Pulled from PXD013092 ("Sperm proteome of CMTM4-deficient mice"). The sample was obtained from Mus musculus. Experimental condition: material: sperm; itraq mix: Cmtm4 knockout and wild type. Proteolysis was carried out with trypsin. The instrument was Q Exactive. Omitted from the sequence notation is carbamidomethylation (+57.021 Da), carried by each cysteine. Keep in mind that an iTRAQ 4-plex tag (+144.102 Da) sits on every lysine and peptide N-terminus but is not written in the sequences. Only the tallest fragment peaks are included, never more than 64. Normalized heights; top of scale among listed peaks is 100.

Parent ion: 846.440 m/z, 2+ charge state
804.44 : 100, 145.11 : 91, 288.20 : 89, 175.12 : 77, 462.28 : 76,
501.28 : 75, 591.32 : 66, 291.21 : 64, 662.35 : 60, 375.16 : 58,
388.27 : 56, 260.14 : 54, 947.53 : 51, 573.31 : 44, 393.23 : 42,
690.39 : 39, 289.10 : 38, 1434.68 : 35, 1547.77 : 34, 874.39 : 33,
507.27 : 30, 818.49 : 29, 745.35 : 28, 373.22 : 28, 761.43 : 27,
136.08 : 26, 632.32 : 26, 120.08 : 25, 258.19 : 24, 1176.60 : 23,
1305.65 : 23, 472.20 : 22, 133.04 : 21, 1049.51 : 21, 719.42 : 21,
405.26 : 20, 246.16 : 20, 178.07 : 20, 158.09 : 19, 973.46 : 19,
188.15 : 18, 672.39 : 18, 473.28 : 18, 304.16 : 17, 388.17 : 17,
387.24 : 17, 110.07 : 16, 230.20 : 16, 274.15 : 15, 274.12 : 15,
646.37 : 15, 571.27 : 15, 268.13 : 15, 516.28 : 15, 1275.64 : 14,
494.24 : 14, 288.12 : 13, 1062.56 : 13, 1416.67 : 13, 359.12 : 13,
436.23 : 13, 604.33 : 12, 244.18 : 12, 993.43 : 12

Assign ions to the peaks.
imm F = 120.08; tag ion = 145.11; y1-NH3 = 158.09; y1 = 175.12; a1 = 230.20; b1 = 258.19; internal END = 359.12; b2 = 387.24; y4 = 436.23; y5 = 507.27; b3 = 516.28; y7 = 719.42; b5 = 745.35; y8 = 818.49; b6 = 874.39; y9 = 947.53; b7 = 973.46; y10 = 1062.56; y11 = 1176.60; y12 = 1305.65; y13-H2O = 1416.67; y13 = 1434.68

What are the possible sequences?
IEENDEVLVAGFGR
Certainty: very strong, 99%
Close rivals: -

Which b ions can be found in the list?
b1, b2, b3, b5, b6 and b7.

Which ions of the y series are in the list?
y1, y4, y5, y7, y8, y9, y10, y11, y12 and y13.